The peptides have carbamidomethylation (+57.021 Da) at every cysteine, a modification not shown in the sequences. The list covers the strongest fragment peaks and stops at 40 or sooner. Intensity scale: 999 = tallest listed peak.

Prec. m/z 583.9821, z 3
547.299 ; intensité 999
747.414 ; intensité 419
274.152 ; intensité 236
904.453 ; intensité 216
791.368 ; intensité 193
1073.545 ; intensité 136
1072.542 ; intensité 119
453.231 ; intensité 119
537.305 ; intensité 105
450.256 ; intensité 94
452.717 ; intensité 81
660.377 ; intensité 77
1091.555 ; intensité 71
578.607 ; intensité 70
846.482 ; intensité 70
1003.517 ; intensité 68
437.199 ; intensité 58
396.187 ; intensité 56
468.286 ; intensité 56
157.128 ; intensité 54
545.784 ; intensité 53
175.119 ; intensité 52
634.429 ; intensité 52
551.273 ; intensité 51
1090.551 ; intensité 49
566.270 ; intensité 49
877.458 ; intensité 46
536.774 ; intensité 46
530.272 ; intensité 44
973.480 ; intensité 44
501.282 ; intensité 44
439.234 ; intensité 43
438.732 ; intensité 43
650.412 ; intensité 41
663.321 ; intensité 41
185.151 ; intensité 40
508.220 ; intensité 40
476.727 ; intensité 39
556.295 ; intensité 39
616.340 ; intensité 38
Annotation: y1 (175.12), y5 (547.30), y5^2 (274.15), y6 (660.38), y7 (747.41), y8 (846.48), b7 (791.37), b7^2 (396.19), b8 (904.45), b9 (1003.52), b10 (1090.55), b10^2 (545.78), y5-17 (530.27), b10-18 (1072.54), b10-18^2 (536.77), b10-18 M+1 (1073.55)
Likeliest peptide: ALDHPEQLVSLPAGFR, 90%
Mods: none
Elemental formula: C79H124N22O23
Precursor mass error: +2.0 ppm
Cleavages seen: 6 of 15
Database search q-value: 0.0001
Protein match: Myb family DNA-binding domain-containing protein (TGME49_321450, S8FBK3)
Taxon: Toxoplasma gondii
Neutral mass: 1748.924 Da

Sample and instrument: Taxon: Toxoplasma gondii ME49. Protein digestion was performed with trypsin.